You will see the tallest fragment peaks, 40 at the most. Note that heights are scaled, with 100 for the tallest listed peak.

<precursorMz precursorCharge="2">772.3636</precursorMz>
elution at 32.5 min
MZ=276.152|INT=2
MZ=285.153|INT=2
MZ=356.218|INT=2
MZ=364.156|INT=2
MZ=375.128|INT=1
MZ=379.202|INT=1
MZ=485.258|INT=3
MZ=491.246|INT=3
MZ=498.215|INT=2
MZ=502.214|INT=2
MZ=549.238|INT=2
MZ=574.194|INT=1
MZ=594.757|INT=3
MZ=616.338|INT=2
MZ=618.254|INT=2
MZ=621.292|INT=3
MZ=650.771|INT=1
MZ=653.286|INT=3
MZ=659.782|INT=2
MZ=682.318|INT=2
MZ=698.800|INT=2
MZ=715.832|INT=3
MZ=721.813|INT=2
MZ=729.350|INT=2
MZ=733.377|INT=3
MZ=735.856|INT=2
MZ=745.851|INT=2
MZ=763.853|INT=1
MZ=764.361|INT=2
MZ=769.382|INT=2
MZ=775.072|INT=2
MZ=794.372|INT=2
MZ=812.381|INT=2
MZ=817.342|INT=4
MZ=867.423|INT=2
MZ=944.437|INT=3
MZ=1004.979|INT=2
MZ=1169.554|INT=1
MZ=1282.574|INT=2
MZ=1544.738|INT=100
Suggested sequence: IIEEDKYNC(cam)FRG
Estimated confidence: 90%
Chemical formula: C67H102N18O22S; Theoretical neutral mass: 1542.7137 Da; Precursor mass error: -0.7 ppm; Cleavages seen: 5 of 11; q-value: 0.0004; Source protein: DUF3024 domain-containing protein (Fjoh_4389, A5FBM4); Location: 104-115; Taxon: Flavobacterium johnsoniae; Precursor neutral mass: 1542.713 Da; Order not shown by the fragments: I1-E3, K6-Y7, N8-C9, F10-G12
Fragment annotation:
594.757,y9++
485.258,b4
944.437,y7
653.286,y5
356.218,b3
764.361,p-NH3++ isotope
379.202,y3
650.771,y10-NH3++
763.853,p-NH3++

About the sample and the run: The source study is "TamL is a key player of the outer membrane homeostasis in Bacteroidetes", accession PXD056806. Sample from Flavobacterium johnsoniae. Sample conditions: medium: CYE medium. Enzyme used for proteolysis: trypsin. The data come from timsTOF Pro.